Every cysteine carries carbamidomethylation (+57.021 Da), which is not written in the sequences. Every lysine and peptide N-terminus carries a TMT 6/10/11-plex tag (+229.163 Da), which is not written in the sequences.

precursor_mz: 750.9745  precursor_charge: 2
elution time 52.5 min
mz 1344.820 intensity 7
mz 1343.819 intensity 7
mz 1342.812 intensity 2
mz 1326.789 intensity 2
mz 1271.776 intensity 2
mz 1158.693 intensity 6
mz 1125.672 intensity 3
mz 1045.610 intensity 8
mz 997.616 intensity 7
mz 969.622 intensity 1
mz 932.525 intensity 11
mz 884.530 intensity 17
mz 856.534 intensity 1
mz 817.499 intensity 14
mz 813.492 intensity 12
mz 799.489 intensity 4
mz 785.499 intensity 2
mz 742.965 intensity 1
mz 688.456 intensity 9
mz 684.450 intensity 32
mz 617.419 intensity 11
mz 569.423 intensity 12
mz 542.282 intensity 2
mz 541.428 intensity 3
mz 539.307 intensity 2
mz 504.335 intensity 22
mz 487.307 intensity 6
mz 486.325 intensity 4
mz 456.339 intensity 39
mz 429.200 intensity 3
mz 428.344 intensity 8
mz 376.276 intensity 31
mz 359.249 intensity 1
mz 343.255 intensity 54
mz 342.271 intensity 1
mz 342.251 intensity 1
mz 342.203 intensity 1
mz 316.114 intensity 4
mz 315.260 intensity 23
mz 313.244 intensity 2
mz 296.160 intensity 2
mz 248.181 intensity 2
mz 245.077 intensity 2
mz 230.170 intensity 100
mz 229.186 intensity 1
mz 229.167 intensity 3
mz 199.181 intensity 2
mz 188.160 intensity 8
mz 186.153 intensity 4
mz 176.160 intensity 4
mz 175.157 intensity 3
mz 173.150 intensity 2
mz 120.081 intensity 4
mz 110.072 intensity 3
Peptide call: LLIDEAIQK
Confidence: 0.99
Elemental formula: C63[13C]8H123N13[15N]2O19
Precursor mass error: +1.0 ppm
Matched intensity: 87%
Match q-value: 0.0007
Protein: Serine--tRNA ligase, cytoplasmic (Sars1, P26638)
Protein positions: 108-116
Observed mass: 1499.934 Da
Peaks accounted for:
cleaved tag 230.170
int. DE 245.077
a1+ 315.260
int. DEA 316.114
int. LID 342.203
b1+ 343.255
y1-NH3+ 359.249
y1+ 376.276
a2+ 428.344
int. IDEA 429.200
b2+ 456.339
y2-H2O+ 486.325
y2-NH3+ 487.307
y2+ 504.335
a3+ 541.428
b3+ 569.423
y3+ 617.419
b4+ 684.450
y4+ 688.456
a5+ 785.499
y5-H2O+ 799.489
b5+ 813.492
y5+ 817.499
a6+ 856.534
b6+ 884.530
y6+ 932.525
a7+ 969.622
b7+ 997.616
y7+ 1045.610
b8+ 1125.672
y8+ 1158.693

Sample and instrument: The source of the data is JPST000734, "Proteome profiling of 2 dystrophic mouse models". Taxonomy: Mus musculus. Sample details: strain: C57BL/6 background; material: tibialis anterior muscle; health: mixed: healthy and Duchenne muscular dystrophy models; multiplexed genotypes: wild type, mdx, mdx52 (3 mice each); fraction: IEF fraction 42. enzyme=trypsin. Which instrument and fragmentation? Q Exactive and HCD.